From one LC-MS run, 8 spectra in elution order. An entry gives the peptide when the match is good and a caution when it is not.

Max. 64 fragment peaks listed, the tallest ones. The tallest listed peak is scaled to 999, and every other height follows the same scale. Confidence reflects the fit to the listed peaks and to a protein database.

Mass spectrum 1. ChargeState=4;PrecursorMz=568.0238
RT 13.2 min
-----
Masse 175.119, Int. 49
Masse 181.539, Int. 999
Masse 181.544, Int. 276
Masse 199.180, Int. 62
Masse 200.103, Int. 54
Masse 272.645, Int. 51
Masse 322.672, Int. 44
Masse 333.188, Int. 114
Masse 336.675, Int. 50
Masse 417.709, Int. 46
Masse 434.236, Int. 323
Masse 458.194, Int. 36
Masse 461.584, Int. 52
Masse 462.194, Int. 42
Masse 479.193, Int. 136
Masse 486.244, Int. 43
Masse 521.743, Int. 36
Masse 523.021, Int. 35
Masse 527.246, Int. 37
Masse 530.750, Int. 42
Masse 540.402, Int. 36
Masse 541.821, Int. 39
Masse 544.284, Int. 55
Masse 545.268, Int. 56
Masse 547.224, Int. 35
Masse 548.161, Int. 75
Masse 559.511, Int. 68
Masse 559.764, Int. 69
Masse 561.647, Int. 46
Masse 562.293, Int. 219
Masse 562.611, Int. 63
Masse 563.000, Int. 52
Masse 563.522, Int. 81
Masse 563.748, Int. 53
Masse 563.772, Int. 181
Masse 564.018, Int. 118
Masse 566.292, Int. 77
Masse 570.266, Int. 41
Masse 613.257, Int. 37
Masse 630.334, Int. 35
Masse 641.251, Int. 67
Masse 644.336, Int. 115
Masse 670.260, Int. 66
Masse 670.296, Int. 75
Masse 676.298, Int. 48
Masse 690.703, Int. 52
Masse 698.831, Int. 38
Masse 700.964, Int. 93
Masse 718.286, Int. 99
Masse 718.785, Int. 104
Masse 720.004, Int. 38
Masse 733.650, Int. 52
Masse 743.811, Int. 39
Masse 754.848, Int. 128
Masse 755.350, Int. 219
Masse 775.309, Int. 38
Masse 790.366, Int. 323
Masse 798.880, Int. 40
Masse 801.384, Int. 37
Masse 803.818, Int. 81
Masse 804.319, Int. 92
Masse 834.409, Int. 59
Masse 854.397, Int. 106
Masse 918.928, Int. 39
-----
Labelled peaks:
y1: 175.119
y3: 333.188
y4: 434.236
y5: 562.293
y16^2+: 801.384
b7: 755.350
b15^2+: 754.848
b16^2+: 790.366
b16^3+: 527.246
b17^2+: 854.397
y5-H2O: 544.284
y5-NH3: 545.268
y5-H2O^2+: 272.645
y6-H2O^2+: 336.675
y14-NH3^2+: 698.831
a2: 199.180
parent-H2O^4+: 563.522
parent-NH3^4+: 563.772
parent-NH3^4+ iso1: 564.018
Call: LLC(cam)HSGSTSGSHNLGAQQTSAR
Confidence: 90%
Chemical formula: C90H149N33O34S | Calculated mass: 2268.0665 Da | Intensity explained: 37% | From protein: Dual E2 ubiquitin-conjugating enzyme/E3 ubiquitin-protein ligase BIRC6 (BIRC6, Q9NR09)

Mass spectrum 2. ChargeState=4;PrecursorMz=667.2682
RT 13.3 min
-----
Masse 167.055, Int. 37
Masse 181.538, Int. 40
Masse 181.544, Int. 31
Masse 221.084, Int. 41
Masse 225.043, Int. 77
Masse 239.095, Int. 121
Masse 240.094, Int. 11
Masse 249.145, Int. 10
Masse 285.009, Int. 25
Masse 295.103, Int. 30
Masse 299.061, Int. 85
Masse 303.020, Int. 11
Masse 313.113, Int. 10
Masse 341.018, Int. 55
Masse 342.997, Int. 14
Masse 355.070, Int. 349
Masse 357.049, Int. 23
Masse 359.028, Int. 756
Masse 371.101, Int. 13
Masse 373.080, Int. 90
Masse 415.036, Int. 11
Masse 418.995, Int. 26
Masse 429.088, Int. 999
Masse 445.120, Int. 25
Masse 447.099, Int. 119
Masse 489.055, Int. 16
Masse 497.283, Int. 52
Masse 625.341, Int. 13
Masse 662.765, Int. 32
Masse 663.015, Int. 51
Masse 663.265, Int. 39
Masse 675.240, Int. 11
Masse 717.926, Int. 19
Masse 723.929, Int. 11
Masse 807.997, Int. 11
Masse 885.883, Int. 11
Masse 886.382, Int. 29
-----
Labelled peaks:
y4: 497.283
y4^2+: 249.145
y5: 625.341
y21^3+: 807.997
parent-H2O^4+: 662.765
parent-NH3^4+: 663.015
parent-NH3^4+ iso1: 663.265
Call: EDGNEEDKENQGDETQGQQPPQR, carrying a calcium ion in place of two protons (+37.947 Da) at an undetermined site
Confidence: 40%

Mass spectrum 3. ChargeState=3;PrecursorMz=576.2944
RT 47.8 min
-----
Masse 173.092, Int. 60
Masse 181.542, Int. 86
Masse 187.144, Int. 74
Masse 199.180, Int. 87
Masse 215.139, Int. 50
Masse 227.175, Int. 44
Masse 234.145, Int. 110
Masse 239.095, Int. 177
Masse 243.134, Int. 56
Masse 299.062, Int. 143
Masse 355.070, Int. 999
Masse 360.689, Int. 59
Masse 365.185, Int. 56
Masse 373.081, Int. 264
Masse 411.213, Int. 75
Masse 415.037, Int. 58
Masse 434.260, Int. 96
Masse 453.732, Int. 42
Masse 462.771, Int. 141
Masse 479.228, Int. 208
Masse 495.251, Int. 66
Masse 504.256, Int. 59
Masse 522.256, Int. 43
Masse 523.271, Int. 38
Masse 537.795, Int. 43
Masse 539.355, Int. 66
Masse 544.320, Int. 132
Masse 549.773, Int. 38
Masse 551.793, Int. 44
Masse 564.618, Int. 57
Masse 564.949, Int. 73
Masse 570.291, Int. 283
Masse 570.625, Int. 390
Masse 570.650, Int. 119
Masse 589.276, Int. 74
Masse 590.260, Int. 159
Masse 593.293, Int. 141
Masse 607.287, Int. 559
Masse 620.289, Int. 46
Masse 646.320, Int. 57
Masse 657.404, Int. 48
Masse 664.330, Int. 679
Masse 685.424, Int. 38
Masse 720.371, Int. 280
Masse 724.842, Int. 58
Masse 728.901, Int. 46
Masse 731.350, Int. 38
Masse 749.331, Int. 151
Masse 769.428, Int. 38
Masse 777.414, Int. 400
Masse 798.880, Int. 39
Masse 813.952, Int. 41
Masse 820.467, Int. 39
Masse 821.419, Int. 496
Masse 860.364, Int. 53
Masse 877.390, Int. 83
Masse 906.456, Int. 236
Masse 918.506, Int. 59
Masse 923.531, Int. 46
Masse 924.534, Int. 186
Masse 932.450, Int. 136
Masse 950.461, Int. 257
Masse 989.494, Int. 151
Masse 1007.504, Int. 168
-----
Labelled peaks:
y2: 234.145
y3: 365.185
y4: 479.228
y5: 607.287
y6: 720.371
y6^2+: 360.689
y7: 821.419
y7^2+: 411.213
y8: 950.461
b4: 522.256
b5: 593.293
b6: 664.330
b7: 777.414
b8: 906.456
b8^2+: 453.732
b9: 1007.504
b9^2+: 504.256
y5-H2O: 589.276
y5-NH3: 590.260
y8-H2O: 932.450
y9-H2O^2+: 523.271
b6-H2O: 646.320
b9-H2O: 989.494
b9-H2O^2+: 495.251
b10-H2O^2+: 551.793
parent-H2O^3+: 570.291
parent-NH3^3+: 570.625
internal-TI-CO: 187.144
internal-TI: 215.139
internal-LE: 243.134
Call: KTYEAALETIQNMSK
Confidence: 99%
Chemical formula: C74H123N19O26S | Calculated mass: 1725.8607 Da | Intensity explained: 60% | From protein: 26S proteasome non-ATPase regulatory subunit 11 (PSMD11, O00231)

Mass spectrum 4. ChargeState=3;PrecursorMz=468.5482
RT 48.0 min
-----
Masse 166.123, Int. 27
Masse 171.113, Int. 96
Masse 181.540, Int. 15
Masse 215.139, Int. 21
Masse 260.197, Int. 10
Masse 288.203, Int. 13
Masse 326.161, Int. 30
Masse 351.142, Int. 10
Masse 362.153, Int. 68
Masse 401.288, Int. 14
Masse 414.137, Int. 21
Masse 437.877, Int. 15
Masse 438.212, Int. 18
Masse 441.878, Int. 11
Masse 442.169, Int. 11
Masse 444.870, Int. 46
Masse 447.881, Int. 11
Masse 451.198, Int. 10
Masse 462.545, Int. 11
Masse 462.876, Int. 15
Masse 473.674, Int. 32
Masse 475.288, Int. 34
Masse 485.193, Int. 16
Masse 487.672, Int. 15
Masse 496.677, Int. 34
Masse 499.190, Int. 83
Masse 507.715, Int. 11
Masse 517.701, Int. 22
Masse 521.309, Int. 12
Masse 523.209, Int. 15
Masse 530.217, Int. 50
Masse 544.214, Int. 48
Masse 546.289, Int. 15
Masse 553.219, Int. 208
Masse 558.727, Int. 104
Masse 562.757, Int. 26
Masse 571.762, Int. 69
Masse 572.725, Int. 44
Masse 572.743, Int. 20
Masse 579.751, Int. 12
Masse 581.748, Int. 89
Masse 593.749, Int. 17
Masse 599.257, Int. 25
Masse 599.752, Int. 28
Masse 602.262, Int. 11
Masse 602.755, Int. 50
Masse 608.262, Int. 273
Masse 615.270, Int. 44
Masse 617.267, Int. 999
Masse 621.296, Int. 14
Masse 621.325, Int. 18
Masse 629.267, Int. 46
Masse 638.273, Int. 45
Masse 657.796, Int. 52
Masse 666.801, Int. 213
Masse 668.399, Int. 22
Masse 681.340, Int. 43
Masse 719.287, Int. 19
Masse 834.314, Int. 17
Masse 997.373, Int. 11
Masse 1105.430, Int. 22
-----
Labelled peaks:
y2: 260.197
y4: 521.309
y5: 681.340
y6: 834.314
y9^2+: 581.748
y10^2+: 617.267
y11^2+: 666.801
y11^3+: 444.870
b2: 171.113
b9: 997.373
y9-H2O^2+: 572.743
y10-H2O^2+: 608.262
y11-H2O^2+: 657.796
parent-H2O^3+: 462.545
parent-NH3^3+: 462.876
Call: AVASQLDC(cam)NFLK with a calcium ion in place of two protons (+37.947 Da); the site is not settled
Confidence: 90%
From protein: 26S proteasome regulatory subunit 10B (PSMC6, P62333)

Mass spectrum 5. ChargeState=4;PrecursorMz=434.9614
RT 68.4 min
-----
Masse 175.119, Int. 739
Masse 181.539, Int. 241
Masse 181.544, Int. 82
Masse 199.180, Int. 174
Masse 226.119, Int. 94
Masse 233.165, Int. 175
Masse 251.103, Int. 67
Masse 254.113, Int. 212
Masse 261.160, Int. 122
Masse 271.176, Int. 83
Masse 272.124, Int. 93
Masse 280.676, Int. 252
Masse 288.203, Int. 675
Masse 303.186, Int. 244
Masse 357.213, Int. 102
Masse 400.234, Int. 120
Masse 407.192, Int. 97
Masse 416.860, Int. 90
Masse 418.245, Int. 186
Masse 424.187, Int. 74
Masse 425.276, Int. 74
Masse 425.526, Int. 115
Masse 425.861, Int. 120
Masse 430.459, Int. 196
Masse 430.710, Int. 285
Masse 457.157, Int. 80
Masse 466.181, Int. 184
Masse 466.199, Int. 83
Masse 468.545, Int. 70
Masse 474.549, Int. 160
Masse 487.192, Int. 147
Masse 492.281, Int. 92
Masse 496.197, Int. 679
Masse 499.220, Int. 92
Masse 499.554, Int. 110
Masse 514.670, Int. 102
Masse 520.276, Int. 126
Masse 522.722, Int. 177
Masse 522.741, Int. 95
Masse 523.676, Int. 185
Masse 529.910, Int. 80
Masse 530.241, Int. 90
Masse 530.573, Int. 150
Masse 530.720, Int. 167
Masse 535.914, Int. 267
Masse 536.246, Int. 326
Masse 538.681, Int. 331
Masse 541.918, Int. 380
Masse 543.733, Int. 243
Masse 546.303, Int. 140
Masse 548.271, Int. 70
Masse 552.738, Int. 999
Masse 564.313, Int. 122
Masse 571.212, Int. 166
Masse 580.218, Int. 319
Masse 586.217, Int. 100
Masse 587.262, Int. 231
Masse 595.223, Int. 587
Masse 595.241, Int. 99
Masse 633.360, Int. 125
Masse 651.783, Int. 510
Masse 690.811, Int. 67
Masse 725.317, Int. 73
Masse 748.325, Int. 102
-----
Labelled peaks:
y1: 175.119
y2: 288.203
y4: 564.313
y7^2+: 496.197
y8^2+: 552.738
y10^2+: 690.811
y11^2+: 748.325
y12^3+: 541.918
b3: 357.213
b4: 520.276
b5: 633.360
b8^2+: 522.741
b9^2+: 587.262
b10^2+: 651.783
b11^2+: 725.317
y2-NH3: 271.176
y3-NH3: 418.245
y4-H2O: 546.303
y7-H2O^2+: 487.192
y8-H2O^2+: 543.733
a4: 492.281
parent-H2O^4+: 430.459
internal-FI-CO: 233.165
internal-FI: 261.160
internal-KDY: 407.192
parent-H2O^4+ iso1: 430.710
Call: IKDYLLMEEEFIR plus a calcium ion in place of two protons (+37.947 Da), site not determined
Confidence: 90%
From protein: 26S proteasome regulatory subunit 4 (PSMC1, P62191)

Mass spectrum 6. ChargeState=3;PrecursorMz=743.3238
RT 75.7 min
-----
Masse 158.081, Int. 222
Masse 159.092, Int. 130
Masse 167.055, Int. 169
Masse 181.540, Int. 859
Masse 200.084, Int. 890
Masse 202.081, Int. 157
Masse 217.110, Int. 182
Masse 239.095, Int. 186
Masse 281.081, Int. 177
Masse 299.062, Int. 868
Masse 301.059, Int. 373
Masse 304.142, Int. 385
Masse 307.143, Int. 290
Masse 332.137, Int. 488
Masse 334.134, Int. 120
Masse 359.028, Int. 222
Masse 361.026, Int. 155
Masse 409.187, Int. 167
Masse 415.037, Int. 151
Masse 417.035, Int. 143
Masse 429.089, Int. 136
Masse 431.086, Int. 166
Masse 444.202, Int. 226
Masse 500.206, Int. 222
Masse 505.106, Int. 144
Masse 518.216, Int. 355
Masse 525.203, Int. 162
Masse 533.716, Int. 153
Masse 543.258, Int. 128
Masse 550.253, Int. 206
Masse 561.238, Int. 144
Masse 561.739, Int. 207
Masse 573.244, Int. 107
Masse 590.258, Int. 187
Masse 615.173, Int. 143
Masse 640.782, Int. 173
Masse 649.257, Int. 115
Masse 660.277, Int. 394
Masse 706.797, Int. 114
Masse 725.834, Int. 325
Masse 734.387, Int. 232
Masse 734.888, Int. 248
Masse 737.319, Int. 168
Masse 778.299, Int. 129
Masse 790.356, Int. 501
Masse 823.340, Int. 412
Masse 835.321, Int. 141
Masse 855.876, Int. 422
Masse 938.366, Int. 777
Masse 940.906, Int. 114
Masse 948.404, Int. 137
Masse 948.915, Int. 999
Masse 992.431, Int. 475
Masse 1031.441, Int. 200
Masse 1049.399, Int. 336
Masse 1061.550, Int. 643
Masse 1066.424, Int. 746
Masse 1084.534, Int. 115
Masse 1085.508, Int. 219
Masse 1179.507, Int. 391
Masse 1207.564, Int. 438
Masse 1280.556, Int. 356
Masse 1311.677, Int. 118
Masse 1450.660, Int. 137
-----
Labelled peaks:
y2: 307.143
y3: 444.202
y4: 573.244
y5: 660.277
y6: 823.340
y7: 938.366
y8: 1066.424
y8^2+: 533.716
y9: 1179.507
y9^2+: 590.258
y10: 1280.556
y10^2+: 640.782
y12: 1450.660
y12^2+: 725.834
y13^2+: 790.356
y14^2+: 855.876
b5: 778.299
b6: 835.321
b7: 948.404
y8-NH3: 1049.399
y8-NH3^2+: 525.203
b8-H2O: 1031.441
parent-H2O^3+: 737.319
imm(W): 159.092
Call: K(succ)SW(ox)MEGLTLQDYSEHC(cam)K
Confidence: 90%
Chemical formula: C95H142N24O34S2 | Calculated mass: 2226.9562 Da | Intensity explained: 38% | From protein: 26S proteasome non-ATPase regulatory subunit 14 (PSMD14, O00487)

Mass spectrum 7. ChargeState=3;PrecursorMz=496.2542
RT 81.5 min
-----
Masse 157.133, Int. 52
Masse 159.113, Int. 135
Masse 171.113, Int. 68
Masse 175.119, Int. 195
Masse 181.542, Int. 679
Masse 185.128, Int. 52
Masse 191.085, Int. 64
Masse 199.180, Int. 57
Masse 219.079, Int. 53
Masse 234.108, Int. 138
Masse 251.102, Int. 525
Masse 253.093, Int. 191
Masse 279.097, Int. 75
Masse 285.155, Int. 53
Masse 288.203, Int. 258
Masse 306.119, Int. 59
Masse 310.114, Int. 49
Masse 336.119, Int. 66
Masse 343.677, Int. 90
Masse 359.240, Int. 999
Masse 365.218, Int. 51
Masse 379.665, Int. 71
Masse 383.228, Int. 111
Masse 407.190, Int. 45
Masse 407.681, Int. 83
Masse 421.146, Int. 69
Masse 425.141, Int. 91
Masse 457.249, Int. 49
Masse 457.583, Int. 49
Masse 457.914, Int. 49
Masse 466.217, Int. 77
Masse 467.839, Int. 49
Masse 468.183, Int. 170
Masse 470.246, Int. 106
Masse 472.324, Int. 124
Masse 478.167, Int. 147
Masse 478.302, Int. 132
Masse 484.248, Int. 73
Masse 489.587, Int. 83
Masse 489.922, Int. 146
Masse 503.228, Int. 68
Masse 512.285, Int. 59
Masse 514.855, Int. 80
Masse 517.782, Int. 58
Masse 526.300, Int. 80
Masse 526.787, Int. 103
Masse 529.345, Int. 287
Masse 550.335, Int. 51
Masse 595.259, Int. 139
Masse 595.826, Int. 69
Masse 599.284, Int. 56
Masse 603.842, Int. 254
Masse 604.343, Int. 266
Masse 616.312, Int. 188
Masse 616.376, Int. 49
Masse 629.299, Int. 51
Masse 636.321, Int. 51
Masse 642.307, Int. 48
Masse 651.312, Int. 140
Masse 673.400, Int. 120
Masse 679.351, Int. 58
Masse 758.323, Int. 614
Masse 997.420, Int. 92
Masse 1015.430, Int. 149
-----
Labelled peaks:
y1: 175.119
y2: 288.203
y3: 359.240
y4: 472.324
y5: 529.345
y6: 616.376
y7: 673.400
y9^2+: 470.246
y10^2+: 526.787
y13^3+: 457.914
b2: 279.097
b3: 336.119
b10: 1015.430
y10-H2O^2+: 517.782
y12-H2O^2+: 595.826
b10-H2O: 997.420
a2: 251.102
Call: DYGVLLEGSGLALR with an aluminium ion in place of three protons (+23.958 Da); the site is not settled
Confidence: 90%
From protein: Thioredoxin-dependent peroxide reductase, mitochondrial (PRDX3, P30048)

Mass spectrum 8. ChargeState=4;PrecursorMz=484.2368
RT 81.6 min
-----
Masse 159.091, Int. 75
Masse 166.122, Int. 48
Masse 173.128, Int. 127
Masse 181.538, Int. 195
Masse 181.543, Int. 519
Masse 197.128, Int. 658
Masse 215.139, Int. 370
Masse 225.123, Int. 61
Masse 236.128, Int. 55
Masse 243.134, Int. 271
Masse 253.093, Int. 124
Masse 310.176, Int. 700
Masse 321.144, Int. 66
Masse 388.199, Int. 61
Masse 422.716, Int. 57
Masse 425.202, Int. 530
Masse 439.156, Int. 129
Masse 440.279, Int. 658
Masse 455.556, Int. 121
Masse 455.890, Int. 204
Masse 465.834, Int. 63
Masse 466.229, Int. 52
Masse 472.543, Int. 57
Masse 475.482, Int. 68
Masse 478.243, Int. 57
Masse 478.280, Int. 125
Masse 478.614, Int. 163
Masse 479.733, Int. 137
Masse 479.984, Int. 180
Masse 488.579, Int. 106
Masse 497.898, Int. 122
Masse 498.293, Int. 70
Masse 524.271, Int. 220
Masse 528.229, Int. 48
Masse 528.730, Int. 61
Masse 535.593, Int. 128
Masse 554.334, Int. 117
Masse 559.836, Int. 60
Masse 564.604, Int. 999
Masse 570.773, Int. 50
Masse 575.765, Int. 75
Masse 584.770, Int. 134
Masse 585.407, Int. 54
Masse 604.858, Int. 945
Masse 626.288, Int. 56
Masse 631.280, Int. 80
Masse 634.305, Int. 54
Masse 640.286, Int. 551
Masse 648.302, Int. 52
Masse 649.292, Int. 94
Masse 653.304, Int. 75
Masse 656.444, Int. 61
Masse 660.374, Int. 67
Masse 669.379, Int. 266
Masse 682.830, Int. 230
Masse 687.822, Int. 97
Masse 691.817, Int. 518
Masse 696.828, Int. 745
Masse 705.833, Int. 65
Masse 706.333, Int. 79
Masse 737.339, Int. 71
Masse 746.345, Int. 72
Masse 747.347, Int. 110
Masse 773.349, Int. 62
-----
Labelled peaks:
y2: 310.176
y3: 425.202
y4: 524.271
y10^2+: 653.304
y11^2+: 746.345
y11^3+: 497.898
y12^3+: 535.593
y13^3+: 564.604
b2: 243.134
b9^2+: 584.770
b10^2+: 649.292
b11^2+: 705.833
y11-H2O^2+: 737.339
b2-H2O: 225.123
b9-H2O^2+: 575.765
b10-H2O^2+: 640.286
b11-H2O^2+: 696.828
a2: 215.139
parent-H2O^4+: 479.733
parent-NH3^4+: 479.984
imm(W): 159.091
b11^2+ iso1: 706.333
Call: EISLWFKPEELVDYK plus a calcium ion in place of two protons (+37.947 Da), site not determined
Confidence: 90%
From protein: Nucleoside diphosphate kinase B (NME2, P22392)

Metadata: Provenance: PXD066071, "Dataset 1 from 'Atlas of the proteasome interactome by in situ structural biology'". Sample species: Homo sapiens. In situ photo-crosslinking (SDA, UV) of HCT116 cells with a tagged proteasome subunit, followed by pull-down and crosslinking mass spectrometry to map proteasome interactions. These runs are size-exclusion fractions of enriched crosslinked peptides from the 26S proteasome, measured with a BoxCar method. Recorded for this sample: treatment: in situ SDA crosslinking with UV; fraction: SEC fraction 9. Protease for the digest: trypsin. Spectra from Orbitrap Eclipse.